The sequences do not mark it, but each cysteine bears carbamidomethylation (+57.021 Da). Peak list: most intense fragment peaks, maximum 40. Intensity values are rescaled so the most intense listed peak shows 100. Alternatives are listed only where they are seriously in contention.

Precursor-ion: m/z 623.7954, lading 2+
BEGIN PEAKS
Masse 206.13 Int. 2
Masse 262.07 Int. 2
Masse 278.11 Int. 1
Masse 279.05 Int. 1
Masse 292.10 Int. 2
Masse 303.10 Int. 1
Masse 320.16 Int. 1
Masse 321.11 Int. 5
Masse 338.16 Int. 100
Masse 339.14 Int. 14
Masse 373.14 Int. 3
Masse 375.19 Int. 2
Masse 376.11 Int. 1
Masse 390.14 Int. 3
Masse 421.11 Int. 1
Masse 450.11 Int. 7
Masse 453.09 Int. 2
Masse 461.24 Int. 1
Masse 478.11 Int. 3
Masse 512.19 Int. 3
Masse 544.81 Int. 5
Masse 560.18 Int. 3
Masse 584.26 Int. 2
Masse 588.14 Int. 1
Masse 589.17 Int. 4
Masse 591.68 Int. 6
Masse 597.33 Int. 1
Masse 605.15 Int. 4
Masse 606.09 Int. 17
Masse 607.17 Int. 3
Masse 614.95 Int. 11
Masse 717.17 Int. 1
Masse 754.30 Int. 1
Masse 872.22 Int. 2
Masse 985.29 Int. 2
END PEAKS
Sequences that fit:
1) GTGNM[Dioxidation]ELHLSR (prob. 85%)
2) none of these (prob. 15%)
PTMs: dioxidation on M5
Formula: C49H83N17O19S
Mass error: -0.8 ppm
Explained intensity: 18%
Cleavages seen: 4 of 10
Protein match: Transcription termination factor Rho (rho, P0AG32)
Position in protein: 337-347
Species: Escherichia coli
Stretches of unproven order: G1-T2, G3-L7, S10-R11
Identified fragments: 262.07 (y2), 375.19 (y3), 450.11 (y7-H2O^2), 512.19 (y4), 544.81 (y9^2), 605.15 (b6-NH3), 614.95 (precursor-H2O^2), 872.22 (b8), 985.29 (b9)

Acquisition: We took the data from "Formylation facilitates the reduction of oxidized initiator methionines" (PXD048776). Taxon: Escherichia coli. Conditions of this sample: method: C18 nanoLC, Orbitrap Fusion Lumos, positive mode, DDA CID. The protease used was trypsin. Peptide fragmentation: CID. Expect fragment mass errors of up to 0.5 m/z.